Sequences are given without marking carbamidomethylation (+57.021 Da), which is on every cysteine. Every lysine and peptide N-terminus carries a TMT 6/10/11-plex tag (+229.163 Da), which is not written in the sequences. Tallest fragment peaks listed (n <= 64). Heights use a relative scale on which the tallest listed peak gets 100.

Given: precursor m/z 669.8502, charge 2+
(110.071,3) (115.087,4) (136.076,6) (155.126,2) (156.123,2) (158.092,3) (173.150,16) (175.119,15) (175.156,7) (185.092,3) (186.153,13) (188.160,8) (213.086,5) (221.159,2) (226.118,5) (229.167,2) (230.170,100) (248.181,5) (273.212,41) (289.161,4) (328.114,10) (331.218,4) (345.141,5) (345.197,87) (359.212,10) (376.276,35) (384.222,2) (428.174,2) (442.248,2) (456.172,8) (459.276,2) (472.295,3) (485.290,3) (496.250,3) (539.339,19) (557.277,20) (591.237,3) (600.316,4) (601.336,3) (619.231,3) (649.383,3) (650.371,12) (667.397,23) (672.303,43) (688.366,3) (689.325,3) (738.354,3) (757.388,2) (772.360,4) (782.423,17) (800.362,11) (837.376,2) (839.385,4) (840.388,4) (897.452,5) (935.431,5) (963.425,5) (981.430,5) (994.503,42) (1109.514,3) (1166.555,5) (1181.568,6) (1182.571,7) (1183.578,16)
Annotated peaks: 136.076: Imm-Y, 185.092: PD-28 internal, 213.086: PD internal, 230.170: intact tag, 328.114: PDD internal, 345.197: b1, 376.276: y1, 442.248: b2, 456.172: PDDQ internal, 539.339: y2, 557.277: b3, 619.231: PDDQY internal, 649.383: y3-18, 650.371: y3-17, 667.397: y3, 672.303: b4, 782.423: y4, 800.362: b5, 897.452: y5, 935.431: a6, 963.425: b6, 994.503: y6
Proposed peptides:
* DPDDQYK [high, 99%]
Mods: only the fixed ones; Chemical formula: C53[13C]8H93N11[15N]2O20; Calculated monoisotopic mass: 1337.6869 Da; Mass error: -0.8 ppm; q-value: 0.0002; Organism: Homo sapiens; Precursor neutral mass: 1337.686 Da; Residues the ladder does not order: none

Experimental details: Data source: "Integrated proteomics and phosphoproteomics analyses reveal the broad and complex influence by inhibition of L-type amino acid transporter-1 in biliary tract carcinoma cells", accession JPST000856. Material from Homo sapiens was analysed. Experimental condition: strain: KKU-055; material: biliary tract cancer cells; extract: whole proteome. Protease for the digest: trypsin. The mass spectrometer was Q Exactive.